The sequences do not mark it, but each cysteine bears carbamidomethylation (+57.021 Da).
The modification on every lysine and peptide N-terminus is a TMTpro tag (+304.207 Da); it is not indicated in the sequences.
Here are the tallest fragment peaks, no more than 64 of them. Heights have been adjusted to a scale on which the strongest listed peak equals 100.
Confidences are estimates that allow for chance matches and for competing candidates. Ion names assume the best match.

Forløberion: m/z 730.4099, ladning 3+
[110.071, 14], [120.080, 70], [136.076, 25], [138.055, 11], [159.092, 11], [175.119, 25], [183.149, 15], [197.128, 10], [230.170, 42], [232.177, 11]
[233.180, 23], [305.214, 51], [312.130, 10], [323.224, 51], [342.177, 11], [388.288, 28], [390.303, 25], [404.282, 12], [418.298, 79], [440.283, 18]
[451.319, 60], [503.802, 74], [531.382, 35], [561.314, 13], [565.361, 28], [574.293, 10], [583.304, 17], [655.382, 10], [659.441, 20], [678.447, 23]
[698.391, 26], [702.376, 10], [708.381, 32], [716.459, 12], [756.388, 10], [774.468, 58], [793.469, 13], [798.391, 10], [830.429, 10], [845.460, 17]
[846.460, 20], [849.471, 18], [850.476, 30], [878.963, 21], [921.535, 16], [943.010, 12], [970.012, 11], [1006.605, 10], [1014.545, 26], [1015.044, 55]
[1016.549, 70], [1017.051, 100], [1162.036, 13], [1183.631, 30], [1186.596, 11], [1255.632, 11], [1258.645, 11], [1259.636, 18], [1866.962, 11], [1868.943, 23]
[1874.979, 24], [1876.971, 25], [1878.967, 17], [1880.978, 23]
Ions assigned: y1 at 451.319, y2 at 565.361, y3 at 678.447, y4 at 793.469, y6 at 1006.605, y6^2 at 503.802, y7^2 at 561.314, y9^2 at 708.381, b1 at 418.298, b2 at 531.382, b3 at 659.441, b4 at 774.468, b5 at 921.535, b7 at 1183.631, b10^2 at 756.388, a1 at 390.303, immonium F at 120.080, intact tag at 305.214
Best hit: LLQDFFN[+0.9840]GRDLNK [99%]
Modifications: deamidation on N7 | Formula: C87[13C]14H159N21[15N]4O28 | Calculated monoisotopic mass: 2188.2137 Da | Mass error: -2.7 ppm | Source protein: Heat shock 70 kDa protein 1A (HSPA1A, P0DMV8) | Protein's organism: Homo sapiens | Residues whose order the peaks leave open: G8-R9

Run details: Source species: Homo sapiens. Cleavage enzyme: trypsin. Recorded with HCD fragmentation (instrument: Orbitrap Exploris 480).